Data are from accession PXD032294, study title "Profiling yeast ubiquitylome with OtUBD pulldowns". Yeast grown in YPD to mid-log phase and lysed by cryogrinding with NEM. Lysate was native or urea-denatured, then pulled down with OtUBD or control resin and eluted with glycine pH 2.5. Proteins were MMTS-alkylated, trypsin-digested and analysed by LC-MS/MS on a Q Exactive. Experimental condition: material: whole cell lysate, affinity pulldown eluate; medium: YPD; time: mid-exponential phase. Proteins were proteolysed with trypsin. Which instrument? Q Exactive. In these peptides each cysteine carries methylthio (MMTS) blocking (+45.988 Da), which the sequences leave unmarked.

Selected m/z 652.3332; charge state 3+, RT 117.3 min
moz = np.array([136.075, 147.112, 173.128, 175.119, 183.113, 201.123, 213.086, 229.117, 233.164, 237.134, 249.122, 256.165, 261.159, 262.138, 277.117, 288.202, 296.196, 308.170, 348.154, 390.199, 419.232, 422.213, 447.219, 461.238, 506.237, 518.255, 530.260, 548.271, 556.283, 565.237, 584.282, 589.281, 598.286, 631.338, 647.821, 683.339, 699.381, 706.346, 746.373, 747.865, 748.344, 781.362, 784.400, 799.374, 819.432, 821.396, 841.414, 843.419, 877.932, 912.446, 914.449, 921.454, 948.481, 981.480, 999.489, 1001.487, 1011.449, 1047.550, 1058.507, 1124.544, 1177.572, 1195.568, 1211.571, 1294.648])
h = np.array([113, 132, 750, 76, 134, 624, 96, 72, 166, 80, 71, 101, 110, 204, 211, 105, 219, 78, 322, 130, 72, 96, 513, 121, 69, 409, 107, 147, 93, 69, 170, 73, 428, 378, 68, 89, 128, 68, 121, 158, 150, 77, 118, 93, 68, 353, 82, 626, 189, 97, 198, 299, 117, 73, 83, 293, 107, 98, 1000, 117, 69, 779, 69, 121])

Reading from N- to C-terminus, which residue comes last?
That is lysine (K).

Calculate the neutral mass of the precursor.
That works out to 1953.978 Da: (m/z − 1.00728) × 3.

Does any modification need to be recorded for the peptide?
None to report.

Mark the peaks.
y1 = 147.112 | a2 = 173.128 | b2-H2O = 183.113 | b2 = 201.123 | internal PD = 213.086 | internal DI = 229.117 | internal IF-CO = 233.164 | internal VH = 237.134 | internal FE-CO = 249.122 | internal IF = 261.159 | y2 = 262.138 | internal FE = 277.117 | b3-H2O = 296.196 | internal AVH = 308.170 | internal FEA = 348.154 | y3 = 390.199 | y8++ = 422.213 | y4 = 447.219 | internal IFEA = 461.238 | y5 = 518.255 | y12-H2O++ = 589.281 | y12++ = 598.286 | y6 = 631.338 | y13++ = 647.821 | y14++ = 683.339 | y7 = 746.373 | y15++ = 747.865 | y16++ = 821.396 | y8 = 843.419 | y17++ = 877.932 | y18-H2O++ = 912.446 | y9 = 914.449 | y18++ = 921.454 | y10 = 1001.487 | y11 = 1058.507 | y12 = 1195.568 | y13 = 1294.648

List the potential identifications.
#1 ISIFEAVHGSAPDIAGQDK, near certain

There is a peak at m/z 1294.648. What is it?
m/z 1294.648 is labelled y13, which refers to the last 13 residues (VHGSAPDIAGQDK), charge 1+.

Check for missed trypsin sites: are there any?
There are none.

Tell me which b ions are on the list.
b2.